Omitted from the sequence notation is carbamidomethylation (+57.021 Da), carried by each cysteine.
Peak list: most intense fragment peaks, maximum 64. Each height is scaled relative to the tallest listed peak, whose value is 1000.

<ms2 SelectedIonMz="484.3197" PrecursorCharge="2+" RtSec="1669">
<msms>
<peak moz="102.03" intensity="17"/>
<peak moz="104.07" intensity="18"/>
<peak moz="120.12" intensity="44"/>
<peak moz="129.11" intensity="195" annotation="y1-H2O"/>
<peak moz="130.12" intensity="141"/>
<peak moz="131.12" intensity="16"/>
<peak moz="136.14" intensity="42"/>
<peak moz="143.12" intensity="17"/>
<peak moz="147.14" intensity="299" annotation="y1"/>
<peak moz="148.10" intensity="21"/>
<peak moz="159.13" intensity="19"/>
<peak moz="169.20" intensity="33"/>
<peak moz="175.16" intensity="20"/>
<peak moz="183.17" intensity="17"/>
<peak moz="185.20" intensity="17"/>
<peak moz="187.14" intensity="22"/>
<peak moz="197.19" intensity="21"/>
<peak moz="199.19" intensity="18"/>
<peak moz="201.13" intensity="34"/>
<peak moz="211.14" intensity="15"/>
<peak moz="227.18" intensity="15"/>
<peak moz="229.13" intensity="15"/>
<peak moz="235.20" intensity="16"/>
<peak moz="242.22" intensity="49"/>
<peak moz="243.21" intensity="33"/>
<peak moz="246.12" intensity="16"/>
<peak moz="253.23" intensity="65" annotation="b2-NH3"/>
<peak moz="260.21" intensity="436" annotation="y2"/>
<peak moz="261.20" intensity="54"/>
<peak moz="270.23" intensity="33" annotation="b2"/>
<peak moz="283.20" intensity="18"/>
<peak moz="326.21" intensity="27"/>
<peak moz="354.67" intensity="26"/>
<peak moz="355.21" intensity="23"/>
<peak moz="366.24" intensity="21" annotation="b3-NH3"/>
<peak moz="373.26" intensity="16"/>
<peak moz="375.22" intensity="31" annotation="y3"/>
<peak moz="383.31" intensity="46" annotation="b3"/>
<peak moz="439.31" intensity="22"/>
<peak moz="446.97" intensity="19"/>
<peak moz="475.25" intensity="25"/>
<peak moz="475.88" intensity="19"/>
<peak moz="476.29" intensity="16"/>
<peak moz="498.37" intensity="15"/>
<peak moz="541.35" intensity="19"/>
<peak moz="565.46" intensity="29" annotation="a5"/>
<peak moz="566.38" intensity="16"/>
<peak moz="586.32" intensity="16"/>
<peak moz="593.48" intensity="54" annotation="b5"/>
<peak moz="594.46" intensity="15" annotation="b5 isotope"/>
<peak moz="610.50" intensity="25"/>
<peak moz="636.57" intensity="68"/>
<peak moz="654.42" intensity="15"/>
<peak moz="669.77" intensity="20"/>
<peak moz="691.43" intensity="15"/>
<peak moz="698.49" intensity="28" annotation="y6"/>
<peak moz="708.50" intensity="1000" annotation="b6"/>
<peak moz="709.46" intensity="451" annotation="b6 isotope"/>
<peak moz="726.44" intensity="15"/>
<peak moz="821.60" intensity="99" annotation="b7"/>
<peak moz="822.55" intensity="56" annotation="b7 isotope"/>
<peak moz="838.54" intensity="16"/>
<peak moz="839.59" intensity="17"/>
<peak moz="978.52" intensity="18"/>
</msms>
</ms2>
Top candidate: IRLPIDIK - confident
Chemical formula: C45H82N12O11
Error: +2.3 ppm
Protein: Heat shock protein Hsp20 (Nmar_1708, A9A2S7)
Location: 87-94
Order not fixed by the main ion series: I1-R2, P4-I5

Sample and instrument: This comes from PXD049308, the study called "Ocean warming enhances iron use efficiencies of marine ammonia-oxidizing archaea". Material from Nitrosopumilus maritimus SCM1 was analysed. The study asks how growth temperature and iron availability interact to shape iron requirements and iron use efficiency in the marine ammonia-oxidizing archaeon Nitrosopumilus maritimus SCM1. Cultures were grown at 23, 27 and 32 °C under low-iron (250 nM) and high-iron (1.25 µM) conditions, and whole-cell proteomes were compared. Experimental condition: strain: SCM1; material: whole cells; medium: trace metal clean medium with 1 mM ammonia. For digestion, trypsin was used. Instrument used: Orbitrap Fusion. Low-resolution MS/MS; allow 0.5 m/z on fragment masses.